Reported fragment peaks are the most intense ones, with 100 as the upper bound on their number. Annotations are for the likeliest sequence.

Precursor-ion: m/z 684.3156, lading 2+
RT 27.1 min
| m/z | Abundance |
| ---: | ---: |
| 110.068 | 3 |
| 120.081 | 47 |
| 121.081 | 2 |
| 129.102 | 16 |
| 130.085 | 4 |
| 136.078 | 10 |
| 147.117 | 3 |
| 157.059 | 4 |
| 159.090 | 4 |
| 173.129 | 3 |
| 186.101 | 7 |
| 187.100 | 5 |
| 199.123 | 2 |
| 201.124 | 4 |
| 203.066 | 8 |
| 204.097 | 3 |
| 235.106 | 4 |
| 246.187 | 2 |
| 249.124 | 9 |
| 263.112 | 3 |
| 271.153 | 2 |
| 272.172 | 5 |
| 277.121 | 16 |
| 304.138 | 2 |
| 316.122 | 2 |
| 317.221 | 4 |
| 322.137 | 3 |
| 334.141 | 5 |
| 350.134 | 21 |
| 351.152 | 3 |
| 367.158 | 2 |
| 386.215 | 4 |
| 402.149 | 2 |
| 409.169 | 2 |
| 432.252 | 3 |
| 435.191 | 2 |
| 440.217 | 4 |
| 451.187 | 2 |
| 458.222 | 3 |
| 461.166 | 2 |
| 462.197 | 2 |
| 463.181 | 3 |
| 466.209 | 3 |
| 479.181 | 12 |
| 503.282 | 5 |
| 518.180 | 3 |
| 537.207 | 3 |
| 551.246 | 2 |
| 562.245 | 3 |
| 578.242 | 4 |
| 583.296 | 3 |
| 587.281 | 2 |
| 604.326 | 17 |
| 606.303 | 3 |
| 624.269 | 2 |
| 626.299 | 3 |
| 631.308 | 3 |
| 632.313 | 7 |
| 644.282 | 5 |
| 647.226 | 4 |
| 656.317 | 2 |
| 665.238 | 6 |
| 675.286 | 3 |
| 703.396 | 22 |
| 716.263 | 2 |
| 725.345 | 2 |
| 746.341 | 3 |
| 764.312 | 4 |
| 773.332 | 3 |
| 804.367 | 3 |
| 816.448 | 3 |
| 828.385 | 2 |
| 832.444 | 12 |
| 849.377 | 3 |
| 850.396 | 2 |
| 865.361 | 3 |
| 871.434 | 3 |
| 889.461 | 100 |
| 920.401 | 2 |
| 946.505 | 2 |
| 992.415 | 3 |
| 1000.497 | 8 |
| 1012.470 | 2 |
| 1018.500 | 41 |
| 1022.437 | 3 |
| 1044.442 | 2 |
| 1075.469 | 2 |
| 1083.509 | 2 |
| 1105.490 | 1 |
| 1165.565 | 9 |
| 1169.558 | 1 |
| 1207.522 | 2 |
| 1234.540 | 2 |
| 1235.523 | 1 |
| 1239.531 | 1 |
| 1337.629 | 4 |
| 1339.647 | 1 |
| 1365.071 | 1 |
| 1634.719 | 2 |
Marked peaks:
| m/z | ion |
|---|---|
| 147.117 | y1 +K |
| 246.187 | y2 +V |
| 317.221 | y3 +A |
| 432.252 | y4 +D |
| 503.282 | y5 +A |
| 604.326 | y6 +T |
| 703.396 | y7 +V |
| 832.444 | y8 +E |
| 889.461 | y9 +G |
| 1018.500 | y10 +E |
| 1165.565 | y11 +F |
| 583.296 | y11 2+ |
| 203.066 | b2 +SD |
| 350.134 | b3 +F |
| 479.181 | b4 +E |
| 665.238 | b6 +GE |
| 764.312 | b7 +V |
| 865.361 | b8 +T |
| 129.102 | y1-H2O |
| 130.085 | y1-NH3 |
| 587.281 | y6-NH3 |
| 871.434 | y9-H2O |
| 1000.497 | y10-H2O |
| 632.313 | y12-NH3 2+ |
| 461.166 | b4-H2O |
| 518.180 | b5-H2O |
| 647.226 | b6-H2O |
| 322.137 | a3 |
| 451.187 | a4 |
| 173.129 | int(VT-CO) |
| 201.124 | int(VT) |
| 249.124 | int(FE-CO) |
| 277.121 | int(FE) |
| 334.141 | int(FEG) |
| 463.181 | int(FEGE) |
| 120.081 | F immonium |
Best hit: SDFEGEVTADAVK
Estimated confidence: 99%
Calculated monoisotopic mass: 1366.6252 Da
Mass error: -6.3 ppm
Intensity explained: 71%
Source protein: Protein disulfide-isomerase (A0A1Z5KWF5)
Location: 212-224

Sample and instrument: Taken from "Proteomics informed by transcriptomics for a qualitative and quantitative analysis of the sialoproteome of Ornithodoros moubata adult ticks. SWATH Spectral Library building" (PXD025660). Origin (species): Ornithodoros moubata. The study characterises the saliva proteome of adult female and male Ornithodoros moubata soft ticks to find candidate antigens for anti-tick vaccines. Three biological replicate saliva pools per sex were analysed by DDA LC-MS/MS and SWATH-MS, with a pooled sample used to build the SWATH spectral library. This dataset holds the library-building run. Sample conditions: material: saliva; time: adult, newly moulted, 4 months old; treatment: pilocarpine-stimulated salivation. Digest: trypsin. The data come from TripleTOF 6600.